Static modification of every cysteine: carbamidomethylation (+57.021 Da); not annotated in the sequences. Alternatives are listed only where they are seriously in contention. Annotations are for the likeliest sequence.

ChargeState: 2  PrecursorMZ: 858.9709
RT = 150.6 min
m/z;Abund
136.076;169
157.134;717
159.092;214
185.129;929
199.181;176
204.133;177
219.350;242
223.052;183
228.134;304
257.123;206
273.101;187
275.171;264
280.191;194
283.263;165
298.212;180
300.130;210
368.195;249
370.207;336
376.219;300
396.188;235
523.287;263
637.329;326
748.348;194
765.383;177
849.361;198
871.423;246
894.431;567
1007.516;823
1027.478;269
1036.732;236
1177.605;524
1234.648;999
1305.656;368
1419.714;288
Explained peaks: 1234.65 (y(12)) | 185.13 (b(2)) | 1007.52 (y(9)) | 157.13 (a(2)) | 894.43 (y(8)) | 1177.61 (y(11)) | 637.33 (y(6)) | 228.13 (IN internal) | 376.22 (y(4)) | 1419.71 (y(14)) | 275.17 (y(3)) | 523.29 (y(5)) | 300.13 (NAGG internal) | 298.21 (b(3)) | 765.38 (y(7)) | 204.13 (y(2))
Call: ALINAGGIIEQNFTAGK (99%)
Mods: none | Chemical formula: C76H125N21O24 | Calculated mass: 1715.9206 Da | Error: +3.8 ppm | Backbone bonds with an ion: 12 of 16 | Observed mass: 1715.927 Da | Order taken from the database: A1-L2, N4-A5, G7-I8, G16-K17

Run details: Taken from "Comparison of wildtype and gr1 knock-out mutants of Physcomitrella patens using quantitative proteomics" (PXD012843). The sample analysed here came from Physcomitrium patens. Sample details: material: protonema; treatment: low light; mixed genotypes: wild type background (plastid roGFP2 sensor line) and gr1 knockout. Proteolysis was carried out with trypsin. Setup: Q Exactive, HCD.